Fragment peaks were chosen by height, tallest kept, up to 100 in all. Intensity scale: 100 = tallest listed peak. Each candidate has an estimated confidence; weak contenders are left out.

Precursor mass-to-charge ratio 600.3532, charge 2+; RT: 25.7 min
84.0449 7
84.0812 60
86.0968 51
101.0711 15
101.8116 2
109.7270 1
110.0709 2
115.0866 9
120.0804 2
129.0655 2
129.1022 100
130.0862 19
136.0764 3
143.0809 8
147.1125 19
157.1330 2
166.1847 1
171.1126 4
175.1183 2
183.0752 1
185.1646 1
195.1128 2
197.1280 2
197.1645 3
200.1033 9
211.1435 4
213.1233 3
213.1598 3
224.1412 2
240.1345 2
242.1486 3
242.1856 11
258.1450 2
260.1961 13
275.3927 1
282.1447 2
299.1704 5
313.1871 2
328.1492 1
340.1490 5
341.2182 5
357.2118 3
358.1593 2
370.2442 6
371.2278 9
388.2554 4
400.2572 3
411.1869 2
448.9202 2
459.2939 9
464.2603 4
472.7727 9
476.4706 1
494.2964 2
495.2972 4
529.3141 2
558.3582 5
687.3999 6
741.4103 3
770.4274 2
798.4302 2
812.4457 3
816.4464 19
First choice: AALKEEVAQLK
Assignment confidence: secure
PTMs: none | Elemental formula: C53H94N14O17 | Precursor error: -0.2 ppm | Matched intensity: 87% | Backbone bonds with an ion: 9 of 10 | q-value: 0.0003 | Measured neutral mass: 1198.692 Da
Fragment annotation: 129.1022 [y1-H2O], 84.0812 [immonium K-NH3], 86.0968 [immonium L/I], 147.1125 [y1], 816.4464 [y7], 130.0862 [y1-NH3], 101.0711 [immonium Q], 260.1961 [y2], 242.1856 [y2-H2O], 115.0866 [a2], 371.2278 [y3-NH3], 459.2939 [y4], 200.1033 [int. AQ], 472.7727 [y8^2+], 143.0809 [b2], 84.0449 [immonium E-H2O], 370.2442 [y3-H2O], 687.3999 [y6], 299.1704 [int. VAQ], 558.3582 [y5], 340.1490 [int. EEV-H2O], 171.1126 [int. VA], 388.2554 [y3], 464.2603 [y8-NH3^2+], 242.1486 [int. QL], 812.4457 [b8], 741.4103 [b7], 358.1593 [int. EEV], 798.4302 [y7-H2O], 258.1450 [int. KE], 529.3141 [y9^2+], 313.1871 [int. AQL], 240.1345 [int. KE-H2O]

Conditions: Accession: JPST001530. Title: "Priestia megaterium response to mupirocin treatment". The sample was obtained from Priestia megaterium NBRC 15308 = ATCC 14581. Experimental condition: strain: NBRC 15308 (ATCC 14581). Digest: trypsin. Spectrometer: Q Exactive.